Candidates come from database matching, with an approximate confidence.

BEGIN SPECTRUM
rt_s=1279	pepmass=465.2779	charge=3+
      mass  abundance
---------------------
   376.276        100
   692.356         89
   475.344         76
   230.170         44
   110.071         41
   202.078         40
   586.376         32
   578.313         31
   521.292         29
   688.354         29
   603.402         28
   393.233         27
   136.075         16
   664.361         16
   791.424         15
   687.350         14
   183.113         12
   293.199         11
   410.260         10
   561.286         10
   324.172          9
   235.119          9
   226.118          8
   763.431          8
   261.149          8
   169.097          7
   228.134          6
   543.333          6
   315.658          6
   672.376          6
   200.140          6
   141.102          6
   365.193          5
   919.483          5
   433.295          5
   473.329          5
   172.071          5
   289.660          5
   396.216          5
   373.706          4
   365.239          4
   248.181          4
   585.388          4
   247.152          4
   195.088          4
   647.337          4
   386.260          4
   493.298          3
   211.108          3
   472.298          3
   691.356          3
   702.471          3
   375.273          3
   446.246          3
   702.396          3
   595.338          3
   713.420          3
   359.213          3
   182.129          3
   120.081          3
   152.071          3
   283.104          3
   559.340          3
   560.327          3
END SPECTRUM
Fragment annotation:
mz,ion
376.276,y1+ +K[+229.1629]
475.344,y2+ +V
603.402,y3+ +Q
702.471,y4+ +V
393.233,b1+ +[+229.1629]-Y
521.292,b2+ +Q
578.313,b3+ +G
692.356,b4+ +N
791.424,b5+ +V
919.483,b6+ +Q
585.388,y3-H2O+
586.376,y3-NH3+
561.286,b3-NH3+
365.239,a1+
493.298,a2+
664.361,a4+
763.431,a5+
172.071,GN internal
200.140,VQ-CO internal
228.134,VQ internal
136.075,imm Y
230.170,cleaved tag
Possible sequences:
  [+229.1629]-YQGNVQVK[+229.1629], secure
Share of listed intensity explained: 64%; Bonds covered: 7 of 7; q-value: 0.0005; Precursor neutral mass: 1392.812 Da; Residues whose order the peaks leave open: none

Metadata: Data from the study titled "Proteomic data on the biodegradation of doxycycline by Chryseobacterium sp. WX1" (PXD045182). Derived from Chryseobacterium sp. P567. Experimental condition: strain: WX1; material: cells; time: 24 h; medium: doxycycline degradation medium. Protein digestion was performed with trypsin. Spectra were acquired by HCD fragmentation; the instrument was Orbitrap Exploris 480.